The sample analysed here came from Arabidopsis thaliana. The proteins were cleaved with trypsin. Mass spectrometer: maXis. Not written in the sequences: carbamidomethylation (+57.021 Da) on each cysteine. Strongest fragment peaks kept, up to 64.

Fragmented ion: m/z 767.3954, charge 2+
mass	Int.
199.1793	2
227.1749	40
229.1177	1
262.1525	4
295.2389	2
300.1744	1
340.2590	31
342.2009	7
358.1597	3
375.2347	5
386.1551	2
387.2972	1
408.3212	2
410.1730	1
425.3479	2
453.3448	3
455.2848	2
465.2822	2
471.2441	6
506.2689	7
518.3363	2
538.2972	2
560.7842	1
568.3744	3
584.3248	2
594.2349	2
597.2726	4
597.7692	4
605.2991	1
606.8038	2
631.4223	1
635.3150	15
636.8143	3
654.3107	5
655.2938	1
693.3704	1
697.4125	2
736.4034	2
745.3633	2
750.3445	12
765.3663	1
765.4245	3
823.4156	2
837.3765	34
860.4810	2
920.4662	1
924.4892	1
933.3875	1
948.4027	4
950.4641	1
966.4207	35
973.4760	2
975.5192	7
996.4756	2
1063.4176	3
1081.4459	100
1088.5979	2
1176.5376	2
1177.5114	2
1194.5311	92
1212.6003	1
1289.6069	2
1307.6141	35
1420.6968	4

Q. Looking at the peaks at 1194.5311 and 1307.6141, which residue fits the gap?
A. The step is 113.0830; leucine or isoleucine (L/I) has residue mass 113.0841 and matches it.

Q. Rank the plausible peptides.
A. {"LLILDESDEMLSR": "99%"}

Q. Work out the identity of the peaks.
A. 262.15 = y2, 375.23 = y3, 635.32 = y5, 750.34 = y6, 837.38 = y7, 966.42 = y8, 1081.45 = y9, 1194.53 = y10, 597.77 = y10²⁺, 1307.61 = y11, 654.31 = y11²⁺, 1420.70 = y12, 227.17 = b2, 340.26 = b3, 453.34 = b4, 568.37 = b5, 697.41 = b6, 948.40 = y8-H2O, 1177.51 = y10-NH3, 1289.61 = y11-H2O, 199.18 = a2, 425.35 = a4, 229.12 = internal LD, 342.20 = internal ILD, 358.16 = internal LDE, 455.28 = internal LILD, 471.24 = internal ILDE